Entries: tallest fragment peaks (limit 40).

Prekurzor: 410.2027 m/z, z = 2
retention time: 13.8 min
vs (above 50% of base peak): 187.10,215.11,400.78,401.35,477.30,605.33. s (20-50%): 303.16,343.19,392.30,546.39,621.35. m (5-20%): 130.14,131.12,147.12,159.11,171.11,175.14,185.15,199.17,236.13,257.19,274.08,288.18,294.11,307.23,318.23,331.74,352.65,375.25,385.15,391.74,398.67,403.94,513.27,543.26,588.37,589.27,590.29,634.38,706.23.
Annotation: 147.12: y1, 307.23: y2, 477.30: y4, 605.33: y5, 303.16: y5^2, 352.65: y6^2, 215.11: b2, 343.19: b3, 513.27: b5, 130.14: y1-17, 588.37: y5-17, 187.10: a2, 401.35: precursor-18^2
Suggested sequence: DVQAVC(cam)K (98%)
PTMs: carbamidomethylation on C6
Elemental formula: C33H58N10O12S
Matched intensity: 59%
Bonds covered: 5 of 6
Source protein: AMP-dependent synthetase/ligase domain-containing protein (AB1Y20_002949, A0AB34JAL9)
Position in protein: 624-630
Taxon: Prymnesium parvum
Observed mass: 818.391 Da

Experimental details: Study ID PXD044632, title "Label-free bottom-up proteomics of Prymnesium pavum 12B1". The sample is from Prymnesium parvum. Sample details: strain: 12B1; material: lyophilized cell pellet; extract: tryptic peptides (urea/SDS lysate). Proteins were proteolysed with trypsin. Instrument used: Orbitrap Fusion. Fragmentation used: CID. Fragment masses are of low resolution, good to about 0.5 m/z.